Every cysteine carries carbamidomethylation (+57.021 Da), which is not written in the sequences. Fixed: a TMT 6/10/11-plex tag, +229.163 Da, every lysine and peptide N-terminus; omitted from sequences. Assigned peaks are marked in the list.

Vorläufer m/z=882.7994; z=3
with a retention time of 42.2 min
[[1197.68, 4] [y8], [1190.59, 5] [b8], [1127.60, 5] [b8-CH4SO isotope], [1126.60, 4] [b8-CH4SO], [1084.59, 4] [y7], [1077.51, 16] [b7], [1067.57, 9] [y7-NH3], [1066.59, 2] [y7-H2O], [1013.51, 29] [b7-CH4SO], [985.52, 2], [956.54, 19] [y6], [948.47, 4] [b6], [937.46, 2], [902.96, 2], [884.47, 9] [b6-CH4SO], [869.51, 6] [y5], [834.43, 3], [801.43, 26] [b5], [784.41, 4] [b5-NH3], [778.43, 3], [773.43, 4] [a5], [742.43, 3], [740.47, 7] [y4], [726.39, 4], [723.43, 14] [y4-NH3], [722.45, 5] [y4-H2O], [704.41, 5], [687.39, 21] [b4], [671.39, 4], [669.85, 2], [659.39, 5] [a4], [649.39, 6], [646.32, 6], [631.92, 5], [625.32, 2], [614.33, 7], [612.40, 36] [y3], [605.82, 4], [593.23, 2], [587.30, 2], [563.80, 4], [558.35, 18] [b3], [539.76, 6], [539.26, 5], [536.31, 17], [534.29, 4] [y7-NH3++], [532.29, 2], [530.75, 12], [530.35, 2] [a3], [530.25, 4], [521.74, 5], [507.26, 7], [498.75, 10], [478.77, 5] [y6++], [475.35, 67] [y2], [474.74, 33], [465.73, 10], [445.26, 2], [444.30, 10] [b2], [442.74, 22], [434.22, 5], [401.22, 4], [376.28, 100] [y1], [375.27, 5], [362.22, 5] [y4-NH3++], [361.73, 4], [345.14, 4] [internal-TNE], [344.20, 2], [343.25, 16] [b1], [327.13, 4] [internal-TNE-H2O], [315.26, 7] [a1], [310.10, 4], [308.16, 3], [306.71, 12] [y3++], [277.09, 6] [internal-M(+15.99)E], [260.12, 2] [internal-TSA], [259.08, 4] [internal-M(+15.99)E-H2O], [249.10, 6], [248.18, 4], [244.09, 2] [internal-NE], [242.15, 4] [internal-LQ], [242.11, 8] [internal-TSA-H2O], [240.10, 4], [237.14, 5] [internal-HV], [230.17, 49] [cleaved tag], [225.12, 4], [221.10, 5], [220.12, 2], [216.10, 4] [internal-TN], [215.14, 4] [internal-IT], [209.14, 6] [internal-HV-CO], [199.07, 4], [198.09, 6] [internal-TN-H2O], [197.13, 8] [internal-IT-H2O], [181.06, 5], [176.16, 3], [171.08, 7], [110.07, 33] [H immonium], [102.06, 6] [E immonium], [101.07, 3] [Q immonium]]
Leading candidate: LTNENM(+15.99)EITSALQSEQHVK (0.99)
Modifications: oxidation on M6 | Elemental formula: C106[13C]8H190N28[15N]2O39S | Theoretical neutral mass: 2645.3736 Da | Intensity explained: 70% | Backbone bonds with an ion: 16 of 18 | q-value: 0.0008 | Protein: Golgin subfamily A member 2 (Golga2, Q921M4) | Location: 559-577 | Protein's organism: Mus musculus | Observed mass: 2645.376 Da | Order taken from the database: T9-A11

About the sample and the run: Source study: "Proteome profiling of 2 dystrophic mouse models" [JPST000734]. This sample is of Mus musculus origin. The sample: strain: C57BL/6 background; material: tibialis anterior muscle; health: mixed: healthy and Duchenne muscular dystrophy models; time: 80 weeks of age; multiplexed genotypes: wild type, mdx, mdx52 (3 mice each); fraction: IEF fraction 66. The protein sample was treated with trypsin for digestion. Spectra were acquired by HCD fragmentation; the instrument was Q Exactive.